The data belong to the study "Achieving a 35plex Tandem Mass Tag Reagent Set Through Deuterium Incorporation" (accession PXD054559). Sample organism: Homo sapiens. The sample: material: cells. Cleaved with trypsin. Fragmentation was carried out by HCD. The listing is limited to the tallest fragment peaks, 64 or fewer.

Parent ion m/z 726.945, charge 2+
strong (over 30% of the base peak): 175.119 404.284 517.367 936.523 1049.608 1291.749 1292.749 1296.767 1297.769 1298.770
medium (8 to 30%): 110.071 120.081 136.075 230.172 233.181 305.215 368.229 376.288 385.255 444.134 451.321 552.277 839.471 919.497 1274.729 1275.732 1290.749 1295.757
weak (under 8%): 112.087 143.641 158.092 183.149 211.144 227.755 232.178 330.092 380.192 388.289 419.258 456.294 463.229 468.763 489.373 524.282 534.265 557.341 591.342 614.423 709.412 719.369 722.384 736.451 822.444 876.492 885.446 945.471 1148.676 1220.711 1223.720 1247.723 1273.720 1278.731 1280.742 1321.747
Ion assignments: 175.119 y1; 385.255 y3; 456.294 y4; 557.341 y5; 839.471 y8; 936.523 y9; 468.763 y9++; 1049.608 y10; 404.284 b1; 517.367 b2; 614.423 b3; 158.092 y1-NH3; 368.229 y3-NH3; 822.444 y8-NH3; 919.497 y9-NH3; 1148.676 b9-NH3; 376.288 a1; 489.373 a2; 380.192 internal PPGQ; 552.277 internal PPGQTA; 112.087 R-NH3 immonium; 305.215 cleaved tag
First choice: (tmtpro)-VLPPGQTAPLR (firm)
PTMs: a TMTpro tag on the N-terminus
Elemental formula: C60[13C]7H114N16[15N]2O17
Explained intensity: 45%
Bond coverage: 7 of 10
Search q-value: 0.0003
Source protein: Activity-dependent neuroprotector homeobox protein 2 (ADNP2, Q6IQ32)
Organism: Homo sapiens
Stretches of unproven order: P4-Q6, P9-L10